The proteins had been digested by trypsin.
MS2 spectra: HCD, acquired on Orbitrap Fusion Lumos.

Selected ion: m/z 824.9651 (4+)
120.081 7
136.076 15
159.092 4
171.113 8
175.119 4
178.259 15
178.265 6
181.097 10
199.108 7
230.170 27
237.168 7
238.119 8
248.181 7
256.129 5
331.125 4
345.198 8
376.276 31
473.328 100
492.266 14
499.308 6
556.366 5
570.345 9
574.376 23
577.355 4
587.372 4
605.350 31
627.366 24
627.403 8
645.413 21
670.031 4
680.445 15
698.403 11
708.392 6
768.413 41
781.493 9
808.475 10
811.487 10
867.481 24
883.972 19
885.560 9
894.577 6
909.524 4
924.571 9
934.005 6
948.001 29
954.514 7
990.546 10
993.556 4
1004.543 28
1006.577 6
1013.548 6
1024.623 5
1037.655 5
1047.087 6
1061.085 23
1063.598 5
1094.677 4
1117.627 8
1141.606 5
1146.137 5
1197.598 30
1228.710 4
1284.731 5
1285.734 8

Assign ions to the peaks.
376.276: y1 +K(tmt) | 473.328: y2 +P | 237.168: y2(2+) | 574.376: y3 +T | 645.413: y4 +A | 808.475: y5 +Y | 909.524: y6 +T | 1006.577: y7 +P | 1063.598: y8 +G | 345.198: b1 +(tmt)-D | 492.266: b2 +F | 605.350: b3 +I | 768.413: b4 +Y | 867.481: b5 +V | 954.514: b6 +S | 1197.598: b8 +QD | 883.972: b11(2+) +PK(tmt)D | 948.001: b12(2+) +Q | 1004.543: b13(2+) +L | 1061.085: b14(2+) +L | 1117.627: b15(2+) +L | 1146.137: b16(2+) +G | 556.366: y3-H2O | 627.403: y4-H2O | 577.355: a3 | 171.113: int(LG) | 181.097: int(PT-H2O) | 199.108: int(PT) | 238.119: int(GPT-H2O) | 256.129: int(GPT) | 331.125: int(SQD) | 570.345: int(DPK(tmt)) | 698.403: int(QDPK(tmt)) | 811.487: int(PK(tmt)DQL) | 924.571: int(PK(tmt)DQLL) | 120.081: imm. F | 136.076: imm. Y | 230.170: tag ion

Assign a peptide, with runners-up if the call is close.
(tmt)-DFIYVSQDPK(tmt)DQLLLGPTYATPK(tmt) [0.99]

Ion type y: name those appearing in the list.
y1, y2, y3, y4, y5, y6, y7 and y8.